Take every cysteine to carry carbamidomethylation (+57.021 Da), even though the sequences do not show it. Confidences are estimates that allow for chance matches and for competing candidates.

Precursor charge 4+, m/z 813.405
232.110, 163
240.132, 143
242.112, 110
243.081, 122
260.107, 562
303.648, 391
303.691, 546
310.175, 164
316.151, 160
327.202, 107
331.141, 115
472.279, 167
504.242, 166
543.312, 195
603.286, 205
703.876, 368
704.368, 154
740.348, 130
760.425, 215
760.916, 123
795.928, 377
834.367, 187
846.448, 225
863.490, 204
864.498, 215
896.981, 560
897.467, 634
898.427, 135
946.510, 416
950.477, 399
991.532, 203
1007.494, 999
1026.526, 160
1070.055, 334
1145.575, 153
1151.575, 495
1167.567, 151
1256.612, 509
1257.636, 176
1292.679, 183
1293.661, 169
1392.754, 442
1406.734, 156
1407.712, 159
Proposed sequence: LHHVTTIYSDIAELNWTPISDWDAPLDK
Chance of being right: 60%
Observed mass: 3249.591 Da
Ions assigned: 472.279: y4, 543.312: y5, 950.477: y16++, 1167.567: b10, 1256.612: y11

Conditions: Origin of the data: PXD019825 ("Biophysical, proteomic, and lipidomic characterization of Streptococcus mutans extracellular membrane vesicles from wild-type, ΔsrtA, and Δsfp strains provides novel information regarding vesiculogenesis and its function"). The biological source of the sample is Streptococcus mutans serotype C. Recorded for this sample: material: cytoplasmic membrane; medium: Terleckyj defined medium; genotype: wild type. Proteolysis was carried out with trypsin. Measurements were performed with Q Exactive HF as the instrument.